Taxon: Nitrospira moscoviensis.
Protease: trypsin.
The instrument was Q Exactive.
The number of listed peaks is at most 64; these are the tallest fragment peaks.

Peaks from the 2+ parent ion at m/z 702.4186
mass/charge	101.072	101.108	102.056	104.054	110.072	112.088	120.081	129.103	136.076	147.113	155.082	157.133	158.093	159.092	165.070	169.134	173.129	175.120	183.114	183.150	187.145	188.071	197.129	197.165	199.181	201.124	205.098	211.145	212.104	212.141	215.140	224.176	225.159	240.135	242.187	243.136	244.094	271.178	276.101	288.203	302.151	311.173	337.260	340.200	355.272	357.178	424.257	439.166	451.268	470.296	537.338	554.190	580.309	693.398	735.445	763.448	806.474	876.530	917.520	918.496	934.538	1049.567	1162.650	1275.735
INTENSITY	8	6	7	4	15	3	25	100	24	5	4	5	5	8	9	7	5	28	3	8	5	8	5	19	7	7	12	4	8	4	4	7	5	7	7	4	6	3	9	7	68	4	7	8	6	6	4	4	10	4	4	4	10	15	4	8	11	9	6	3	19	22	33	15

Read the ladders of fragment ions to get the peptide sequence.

In neutral form, the 2+ precursor at m/z 702.4186 has a mass of 1402.823 Da.

y series (read from the C-terminus; start 19.018, water plus a proton):
y1 175.120: +156.102 = R
y2 288.203: +113.083 = L/I
y3 451.268: +163.065 = Y
y4 580.309: +129.041 = E
y5 693.398: +113.089 = L/I
y6 806.474: +113.076 = L/I
y7 934.538: +128.064 = Q
y8 1049.567: +115.029 = D
y9 1162.650: +113.083 = L/I
y10 1275.735: +113.085 = L/I
Mass difference, last y ion to MH+: 128.09 = K

The b series goes from the N-terminus, and its starting value is a proton (1.007):
b2 242.187: +241.180 = possibly K + L/I (order not shown)
b3 355.272: +113.085 = L/I
b4 470.296: +115.024 = D

We match the spectrum to KLLDQLIEYLR, calculated mass 1402.818 Da. The ladders do not distinguish L from I.

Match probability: 99%
Explained peaks:
y1: 175.120
y2: 288.203
y3: 451.268
y4: 580.309
y5: 693.398
y6: 806.474
y7: 934.538
y8: 1049.567
y9: 1162.650
y10: 1275.735
b2: 242.187
b3: 355.272
b4: 470.296
y1-NH3: 158.093
y2-NH3: 271.178
y7-NH3: 917.520
b2-H2O: 224.176
b2-NH3: 225.159
b3-H2O: 337.260
a1: 101.108
int LDQ: 357.178
imm. Q: 101.072
imm. E: 102.056
imm. R-NH3: 112.088
imm. Y: 136.076